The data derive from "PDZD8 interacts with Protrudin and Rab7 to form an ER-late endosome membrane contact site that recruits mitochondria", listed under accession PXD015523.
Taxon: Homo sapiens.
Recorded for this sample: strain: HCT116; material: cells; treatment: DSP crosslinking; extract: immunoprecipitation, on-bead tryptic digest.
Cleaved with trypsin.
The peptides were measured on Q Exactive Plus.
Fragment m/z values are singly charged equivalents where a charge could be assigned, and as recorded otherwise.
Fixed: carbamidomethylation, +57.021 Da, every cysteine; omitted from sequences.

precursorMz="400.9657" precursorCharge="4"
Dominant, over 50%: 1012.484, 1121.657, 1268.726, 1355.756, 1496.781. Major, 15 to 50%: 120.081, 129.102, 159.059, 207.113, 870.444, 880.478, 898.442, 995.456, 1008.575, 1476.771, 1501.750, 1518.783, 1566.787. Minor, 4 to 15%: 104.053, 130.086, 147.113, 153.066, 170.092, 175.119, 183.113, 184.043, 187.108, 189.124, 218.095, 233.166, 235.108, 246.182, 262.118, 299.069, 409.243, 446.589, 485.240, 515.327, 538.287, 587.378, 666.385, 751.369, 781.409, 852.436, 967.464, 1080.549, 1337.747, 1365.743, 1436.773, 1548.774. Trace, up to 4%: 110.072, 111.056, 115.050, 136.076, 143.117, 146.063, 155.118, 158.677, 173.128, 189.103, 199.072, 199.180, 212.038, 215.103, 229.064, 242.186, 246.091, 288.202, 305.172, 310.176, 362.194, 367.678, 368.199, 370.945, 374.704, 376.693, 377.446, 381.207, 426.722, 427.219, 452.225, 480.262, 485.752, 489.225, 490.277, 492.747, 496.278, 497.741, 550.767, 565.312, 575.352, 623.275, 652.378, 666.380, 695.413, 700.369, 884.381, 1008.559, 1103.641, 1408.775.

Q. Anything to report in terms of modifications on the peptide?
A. The answer is no.

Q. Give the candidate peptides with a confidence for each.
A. NMSFLKVDKEYVK [firm]

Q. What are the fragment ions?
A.
| m/z | ion |
|---|---|
| 104.05 | imm M |
| 120.08 | imm F |
| 129.10 | y1-H2O+ |
| 130.09 | y1-NH3+ |
| 136.08 | imm Y |
| 147.11 | y1+ |
| 218.10 | a2+ |
| 229.06 | b2-NH3+ |
| 246.09 | b2+ |
| 246.18 | y2+ |
| 409.24 | y3+ |
| 538.29 | y4+ |
| 666.38 | y5+ |
| 781.41 | y6+ |
| 880.48 | y7+ |
| 1008.58 | y8+ |
| 1103.64 | y9-H2O+ |
| 1121.66 | y9+ |
| 1268.73 | y10+ |
| 1337.75 | y11-H2O+ |
| 1355.76 | y11+ |

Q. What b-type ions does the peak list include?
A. b2.

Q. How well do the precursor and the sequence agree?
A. Using the theoretical m/z of 400.9655, one obtains an error of +0.4 ppm.

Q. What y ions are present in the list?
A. y1, y2, y3, y4, y5, y6, y7, y8, y9, y10 and y11.

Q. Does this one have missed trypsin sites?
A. Yes, 2; the enzyme did not cut after K6 and K9.